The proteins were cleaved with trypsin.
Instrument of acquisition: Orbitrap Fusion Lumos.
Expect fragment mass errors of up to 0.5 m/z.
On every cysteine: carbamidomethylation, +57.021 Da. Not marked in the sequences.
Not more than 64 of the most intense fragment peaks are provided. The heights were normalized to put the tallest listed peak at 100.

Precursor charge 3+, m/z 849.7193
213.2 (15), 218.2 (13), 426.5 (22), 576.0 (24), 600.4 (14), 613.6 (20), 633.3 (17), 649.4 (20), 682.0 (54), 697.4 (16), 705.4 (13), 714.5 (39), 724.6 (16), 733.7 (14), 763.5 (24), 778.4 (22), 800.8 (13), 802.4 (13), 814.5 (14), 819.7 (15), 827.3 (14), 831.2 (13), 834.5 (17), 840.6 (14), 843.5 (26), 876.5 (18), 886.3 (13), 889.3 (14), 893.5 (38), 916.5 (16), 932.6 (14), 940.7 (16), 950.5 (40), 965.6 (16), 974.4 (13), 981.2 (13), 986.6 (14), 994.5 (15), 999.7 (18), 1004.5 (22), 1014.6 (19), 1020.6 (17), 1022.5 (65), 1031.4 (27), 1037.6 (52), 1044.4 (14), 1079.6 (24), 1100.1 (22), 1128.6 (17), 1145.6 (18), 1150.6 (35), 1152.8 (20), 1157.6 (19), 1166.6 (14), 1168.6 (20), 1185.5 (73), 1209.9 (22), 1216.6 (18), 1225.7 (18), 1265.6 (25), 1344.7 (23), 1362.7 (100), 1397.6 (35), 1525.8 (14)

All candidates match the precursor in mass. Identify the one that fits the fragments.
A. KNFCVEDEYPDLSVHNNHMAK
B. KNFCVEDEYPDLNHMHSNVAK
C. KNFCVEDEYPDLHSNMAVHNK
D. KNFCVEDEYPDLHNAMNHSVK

Choose A, KNFCVEDEYPDLSVHNNHMAK. Matched fragment ions of the b and y series: 27 for A, 20 for B, 19 for C and 20 for D.

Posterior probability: 0.99
Interpreted peaks: y2 (218.2); y7^2 (426.5); y10^2 (576.0); y5 (600.4); b5 (649.4); y12^2 (682.0); y6 (714.5); y13^2 (763.5); b6 (778.4); b7 (893.5); y8 (950.5); b16-18^2 (965.6); b16^2 (974.4); a8 (994.5); y17^2 (999.7); b8-18 (1004.5); b8 (1022.5); y9 (1037.6); y18^2 (1079.6); b18^2 (1100.1); y10 (1150.6); b9-17 (1168.6); b9 (1185.5); y11 or b10-17 (1265.6); y12-18 (1344.7); y12 (1362.7); b11 (1397.6); y13 (1525.8)